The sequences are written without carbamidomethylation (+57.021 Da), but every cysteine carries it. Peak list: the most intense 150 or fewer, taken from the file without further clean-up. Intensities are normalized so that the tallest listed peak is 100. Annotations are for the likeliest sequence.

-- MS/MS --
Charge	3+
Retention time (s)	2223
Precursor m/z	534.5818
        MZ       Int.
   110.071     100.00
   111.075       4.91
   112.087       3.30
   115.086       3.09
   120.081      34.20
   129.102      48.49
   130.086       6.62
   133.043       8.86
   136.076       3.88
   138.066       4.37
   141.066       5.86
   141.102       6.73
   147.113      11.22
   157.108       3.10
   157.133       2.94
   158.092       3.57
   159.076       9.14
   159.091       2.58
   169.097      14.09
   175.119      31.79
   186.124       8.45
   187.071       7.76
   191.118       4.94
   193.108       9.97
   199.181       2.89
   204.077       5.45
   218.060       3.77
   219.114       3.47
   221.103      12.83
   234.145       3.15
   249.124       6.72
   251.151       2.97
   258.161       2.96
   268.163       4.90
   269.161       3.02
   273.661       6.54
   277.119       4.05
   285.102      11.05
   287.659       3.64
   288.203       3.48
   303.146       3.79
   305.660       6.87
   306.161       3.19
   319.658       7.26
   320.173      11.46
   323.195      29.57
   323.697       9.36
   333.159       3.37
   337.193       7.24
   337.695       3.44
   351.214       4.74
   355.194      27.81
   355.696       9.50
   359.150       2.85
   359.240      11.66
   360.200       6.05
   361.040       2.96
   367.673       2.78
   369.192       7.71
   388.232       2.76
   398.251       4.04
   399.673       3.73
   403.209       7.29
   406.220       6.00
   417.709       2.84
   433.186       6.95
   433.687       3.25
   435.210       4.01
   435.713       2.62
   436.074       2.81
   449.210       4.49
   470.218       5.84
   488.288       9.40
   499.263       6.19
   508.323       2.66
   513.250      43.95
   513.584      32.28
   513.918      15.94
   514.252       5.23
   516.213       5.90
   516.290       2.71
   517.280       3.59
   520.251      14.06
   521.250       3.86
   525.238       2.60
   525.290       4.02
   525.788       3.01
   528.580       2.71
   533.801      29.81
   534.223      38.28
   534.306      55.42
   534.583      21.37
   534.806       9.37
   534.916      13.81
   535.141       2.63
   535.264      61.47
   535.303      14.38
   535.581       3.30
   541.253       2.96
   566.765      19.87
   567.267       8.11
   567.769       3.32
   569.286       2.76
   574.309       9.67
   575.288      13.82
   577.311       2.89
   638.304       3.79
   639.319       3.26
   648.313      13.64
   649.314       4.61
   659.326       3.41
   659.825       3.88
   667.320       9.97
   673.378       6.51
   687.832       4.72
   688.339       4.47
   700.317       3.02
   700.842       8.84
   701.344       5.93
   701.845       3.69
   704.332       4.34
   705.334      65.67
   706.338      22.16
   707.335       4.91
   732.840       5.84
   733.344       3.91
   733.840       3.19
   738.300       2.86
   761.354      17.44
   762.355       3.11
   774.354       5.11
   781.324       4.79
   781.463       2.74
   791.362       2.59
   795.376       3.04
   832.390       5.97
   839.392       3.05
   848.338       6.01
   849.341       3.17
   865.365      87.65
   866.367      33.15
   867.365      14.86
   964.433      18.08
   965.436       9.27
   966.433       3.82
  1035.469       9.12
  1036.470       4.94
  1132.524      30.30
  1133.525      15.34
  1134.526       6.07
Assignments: 175.119 -> y1+ | 288.203 -> y2+ | 359.240 -> y3+ | 488.288 -> y4+ | 648.313 -> y5+ | 705.334 -> y6+ | 865.365 -> y7+ | 433.186 -> y7++ | 964.433 -> y8+ | 1035.469 -> y9+ | 1132.524 -> y10+ | 566.765 -> y10++ | 659.326 -> y12++ | 732.840 -> y13++ | 285.102 -> b2+ | 470.218 -> b4+ | 638.304 -> b6+ | 319.658 -> b6++ | 369.192 -> b7++ | 449.210 -> b8++ | 157.108 -> y1-H2O+ | 158.092 -> y1-NH3+ | 848.338 -> y7-NH3+ | 700.842 -> y13-CH4SO++ | 221.103 -> b2-CH4SO+ | 406.220 -> b4-CH4SO+ | 574.309 -> b6-CH4SO+ | 673.378 -> b7-CH4SO+ | 513.250 -> parent-CH4SO+++ | 528.580 -> parent-H2O+++ | 534.583 -> parent+++ | 141.102 -> internal PA-CO | 169.097 -> internal PA | 186.124 -> internal GK | 218.060 -> internal CG | 333.159 -> internal M[+15.9949]GK | 110.071 -> Imm-H | 112.087 -> Imm-R-NH3 | 133.043 -> Imm-C(cam) | 111.075 -> Imm-H M+1 | 433.687 -> y7++ M+1 | 513.584 -> parent-CH4SO+++ M+1 | 513.918 -> parent-CH4SO+++ M+2 | 514.252 -> parent-CH4SO+++ M+3 | 534.916 -> parent+++ M+1 | 567.267 -> y10++ M+1 | 567.769 -> y10++ M+2 | 649.314 -> y5+ M+1 | 659.825 -> y12++ M+1 | 701.344 -> y13-CH4SO++ M+1 | 701.845 -> y13-CH4SO++ M+2 | 706.338 -> y6+ M+1 | 707.335 -> y6+ M+2 | 733.344 -> y13++ M+1 | 733.840 -> y13++ M+2 | 849.341 -> y7-NH3+ M+1 | 866.367 -> y7+ M+1 | 867.365 -> y7+ M+2 | 965.436 -> y8+ M+1 | 966.433 -> y8+ M+2 | 1036.470 -> y9+ M+1 | 1133.525 -> y10+ M+1 | 1134.526 -> y10+ M+2
Assignment: HM[+15.9949]GKPAVCGCEALR, probability 99%
Calculated mass: 1600.7272 Da
Explained intensity: 54%
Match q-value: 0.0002
Measured neutral mass: 1600.724 Da

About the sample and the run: Digestion: trypsin. Run on Orbitrap Exploris 480, fragmented with HCD.